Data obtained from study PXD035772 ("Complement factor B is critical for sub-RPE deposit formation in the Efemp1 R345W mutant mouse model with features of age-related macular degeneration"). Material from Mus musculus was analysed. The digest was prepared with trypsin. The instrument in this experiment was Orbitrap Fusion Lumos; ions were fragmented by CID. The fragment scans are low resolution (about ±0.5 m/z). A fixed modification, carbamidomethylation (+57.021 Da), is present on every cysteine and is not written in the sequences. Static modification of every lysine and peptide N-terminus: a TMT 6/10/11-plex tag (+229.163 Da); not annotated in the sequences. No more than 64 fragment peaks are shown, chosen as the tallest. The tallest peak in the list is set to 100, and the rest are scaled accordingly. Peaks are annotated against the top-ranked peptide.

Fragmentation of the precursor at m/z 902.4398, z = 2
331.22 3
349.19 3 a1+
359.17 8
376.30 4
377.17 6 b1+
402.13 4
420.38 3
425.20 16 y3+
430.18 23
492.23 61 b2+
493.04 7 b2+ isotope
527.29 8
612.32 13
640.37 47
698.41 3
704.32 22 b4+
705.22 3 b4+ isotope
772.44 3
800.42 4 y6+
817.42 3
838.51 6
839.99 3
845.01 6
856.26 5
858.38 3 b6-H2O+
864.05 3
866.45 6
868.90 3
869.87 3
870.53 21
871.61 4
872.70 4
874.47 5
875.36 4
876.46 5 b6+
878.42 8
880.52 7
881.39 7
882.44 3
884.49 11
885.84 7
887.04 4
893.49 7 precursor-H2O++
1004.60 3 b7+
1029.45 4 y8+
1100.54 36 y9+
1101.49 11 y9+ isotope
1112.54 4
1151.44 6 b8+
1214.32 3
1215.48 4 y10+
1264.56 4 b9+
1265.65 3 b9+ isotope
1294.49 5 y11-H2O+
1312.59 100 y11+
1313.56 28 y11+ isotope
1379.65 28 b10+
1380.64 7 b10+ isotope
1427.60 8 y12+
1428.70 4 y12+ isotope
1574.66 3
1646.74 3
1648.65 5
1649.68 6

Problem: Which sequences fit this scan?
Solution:
  FDPDATQFIDYSR [0.99]

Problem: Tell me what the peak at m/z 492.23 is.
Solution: The peak at m/z 492.23 is assigned to b2+, which represents the first 2 residues (FD), charge 1+.

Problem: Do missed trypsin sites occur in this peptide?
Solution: Zero.

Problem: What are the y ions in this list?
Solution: y3, y6, y8, y9, y10, y11 and y12.

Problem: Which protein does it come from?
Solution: Sodium channel protein type 4 subunit alpha (Scn4a, Q9ER60), residues 1621 to 1633.